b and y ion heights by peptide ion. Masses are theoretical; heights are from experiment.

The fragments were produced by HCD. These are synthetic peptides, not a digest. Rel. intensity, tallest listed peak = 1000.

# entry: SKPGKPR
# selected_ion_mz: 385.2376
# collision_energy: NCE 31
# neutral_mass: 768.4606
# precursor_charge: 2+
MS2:
Mz=554.34, i=1000, id=y5
Mz=277.67, i=390, id=y5++
Mz=457.29, i=144, id=y4
Mz=216.13, i=126, id=b2
Mz=272.17, i=64, id=y2
Mz=175.12, i=42, id=y1
Mz=400.27, i=23, id=y3
Mz=341.72, i=17, id=y6++

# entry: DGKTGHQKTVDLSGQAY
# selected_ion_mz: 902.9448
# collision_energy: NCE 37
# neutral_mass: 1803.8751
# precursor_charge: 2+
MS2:
Mz=182.08, i=1000, id=y1
Mz=596.28, i=827, id=b6
Mz=584.29, i=721, id=b11++
Mz=724.34, i=686, id=b7
Mz=253.12, i=467, id=y2
Mz=402.20, i=429, id=b4
Mz=852.43, i=387, id=b8
Mz=1052.55, i=371, id=b10
Mz=640.83, i=344, id=b12++
Mz=1167.58, i=288, id=b11
Mz=712.86, i=227, id=b14++
Mz=684.35, i=205, id=b13++
Mz=301.15, i=186, id=b3
Mz=1280.66, i=171, id=b12
Mz=526.78, i=165, id=b10++
Mz=776.89, i=162, id=b15++
Mz=953.46, i=154, id=y9
Mz=953.48, i=154, id=b9
Mz=477.24, i=140, id=b9++

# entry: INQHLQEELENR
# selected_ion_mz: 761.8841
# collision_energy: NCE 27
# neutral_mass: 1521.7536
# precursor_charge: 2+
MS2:
Mz=917.43, i=1000, id=y7
Mz=1030.52, i=965, id=y8
Mz=705.34, i=689, id=y11++
Mz=584.29, i=644, id=y9++
Mz=1167.58, i=546, id=y9
Mz=493.25, i=441, id=b4
Mz=289.16, i=365, id=y2
Mz=789.37, i=325, id=y6
Mz=606.34, i=323, id=b5
Mz=531.29, i=236, id=y4
Mz=175.12, i=225, id=y1
Mz=356.19, i=212, id=b3
Mz=660.33, i=211, id=y5
Mz=992.48, i=180, id=b8
Mz=228.13, i=176, id=b2
Mz=648.32, i=160, id=y10++
Mz=863.44, i=134, id=b7
Mz=418.20, i=134, id=y3
Mz=734.39, i=124, id=b6
Mz=1295.63, i=116, id=y10
Mz=1234.61, i=54, id=b10
Mz=1105.56, i=41, id=b9

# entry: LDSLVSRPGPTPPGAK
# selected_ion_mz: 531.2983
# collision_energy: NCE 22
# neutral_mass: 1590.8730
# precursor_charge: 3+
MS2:
Mz=682.39, i=1000, id=y14++
Mz=582.33, i=857, id=y12++
Mz=532.80, i=604, id=y11++
Mz=229.12, i=338, id=b2
Mz=739.90, i=305, id=y15++
Mz=638.87, i=185, id=y13++
Mz=316.15, i=114, id=b3
Mz=411.23, i=111, id=y9++
Mz=489.28, i=57, id=y10++
Mz=429.23, i=52, id=b4
Mz=821.45, i=43, id=y9
Mz=528.30, i=42, id=b5
Mz=147.11, i=26, id=y1
Mz=386.22, i=16, id=b7++

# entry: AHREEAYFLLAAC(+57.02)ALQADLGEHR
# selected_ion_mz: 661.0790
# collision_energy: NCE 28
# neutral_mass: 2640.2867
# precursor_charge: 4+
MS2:
Mz=706.34, i=1000, id=y13++
Mz=502.73, i=942, id=b8++
Mz=559.27, i=935, id=b9++
Mz=762.88, i=707, id=y14++
Mz=670.82, i=511, id=y12++
Mz=615.82, i=433, id=b10++
Mz=819.43, i=348, id=y15++
Mz=797.39, i=347, id=y7
Mz=635.30, i=310, id=y11++
Mz=1004.46, i=301, id=b8
Mz=857.39, i=297, id=b7
Mz=651.34, i=297, id=b11++
Mz=429.20, i=294, id=b7++
Mz=925.45, i=261, id=y8
Mz=726.35, i=221, id=y6
Mz=498.24, i=202, id=y4
Mz=1117.54, i=177, id=b9
Mz=611.33, i=172, id=y5
Mz=1038.53, i=119, id=y9
Mz=686.85, i=111, id=b12++
Mz=694.33, i=111, id=b6
Mz=555.29, i=109, id=y10++
Mz=347.67, i=87, id=b6++
Mz=1109.57, i=86, id=y10
Mz=175.12, i=84, id=y1
Mz=892.96, i=81, id=y16++
Mz=312.18, i=70, id=y2
Mz=519.77, i=62, id=y9++
Mz=802.39, i=56, id=b14++
Mz=508.92, i=53, id=y14+++
Mz=766.87, i=53, id=b13++
Mz=463.23, i=47, id=y8++
Mz=441.22, i=39, id=y3
Mz=1230.63, i=34, id=b10
Mz=471.23, i=27, id=y13+++
Mz=306.17, i=27, id=y5++
Mz=399.20, i=27, id=y7++
Mz=623.29, i=25, id=b5
Mz=447.55, i=25, id=y12+++
Mz=209.10, i=16, id=b2